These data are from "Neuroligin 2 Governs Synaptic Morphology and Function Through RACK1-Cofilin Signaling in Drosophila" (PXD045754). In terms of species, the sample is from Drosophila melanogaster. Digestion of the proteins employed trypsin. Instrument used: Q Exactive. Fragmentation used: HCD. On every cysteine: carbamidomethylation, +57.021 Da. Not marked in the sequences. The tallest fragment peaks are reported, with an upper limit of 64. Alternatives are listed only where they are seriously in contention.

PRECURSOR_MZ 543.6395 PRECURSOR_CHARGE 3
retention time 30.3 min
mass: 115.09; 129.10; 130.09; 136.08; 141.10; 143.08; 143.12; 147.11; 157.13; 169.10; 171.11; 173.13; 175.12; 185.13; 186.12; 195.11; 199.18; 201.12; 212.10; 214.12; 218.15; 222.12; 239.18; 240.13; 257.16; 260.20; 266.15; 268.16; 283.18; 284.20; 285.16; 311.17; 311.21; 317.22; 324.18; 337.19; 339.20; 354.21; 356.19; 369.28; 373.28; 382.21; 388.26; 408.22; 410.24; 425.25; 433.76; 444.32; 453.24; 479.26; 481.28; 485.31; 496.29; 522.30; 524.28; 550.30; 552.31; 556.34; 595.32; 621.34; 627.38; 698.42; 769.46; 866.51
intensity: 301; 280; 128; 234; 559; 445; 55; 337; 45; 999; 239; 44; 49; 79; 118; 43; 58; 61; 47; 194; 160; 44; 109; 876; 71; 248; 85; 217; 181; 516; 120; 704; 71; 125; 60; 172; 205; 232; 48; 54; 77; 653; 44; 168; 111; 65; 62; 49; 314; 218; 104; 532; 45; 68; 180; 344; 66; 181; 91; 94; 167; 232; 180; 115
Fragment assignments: 147.11 -> y1 +K | 218.15 -> y2 +A | 317.22 -> y3 +V | 388.26 -> y4 +A | 485.31 -> y5 +P | 556.34 -> y6 +A | 627.38 -> y7 +A | 698.42 -> y8 +A | 769.46 -> y9 +A | 866.51 -> y10 +P | 433.76 -> y10++ | 143.08 -> b2 +AA | 214.12 -> b3 +A | 311.17 -> b4 +P | 382.21 -> b5 +A | 453.24 -> b6 +A | 524.28 -> b7 +A | 595.32 -> b8 +A | 129.10 -> y1-H2O | 130.09 -> y1-NH3 | 201.12 -> y2-NH3 | 115.09 -> a2 | 186.12 -> a3 | 283.18 -> a4 | 354.21 -> a5 | 425.25 -> a6 | 496.29 -> a7 | 141.10 -> int AP-CO | 143.12 -> int AV-CO | 169.10 -> int AP | 171.11 -> int AV | 240.13 -> int AAP | 266.15 -> int PAP | 268.16 -> int PAV | 285.16 -> int AAAA | 337.19 -> int APAP | 339.20 -> int APAV | 408.22 -> int PAPAA | 479.26 -> int PAAAAP
What it could be: {"AAAPAAAAPAPAAAAPAVAK": "99%"}
Modified residues: none | Formula: C73H121N21O21 | Mass error: -4.9 ppm | Matched intensity: 79% | Bonds covered: 17 of 19 | Precursor neutral mass: 1627.897 Da | Order not shown by the fragments: P9-A10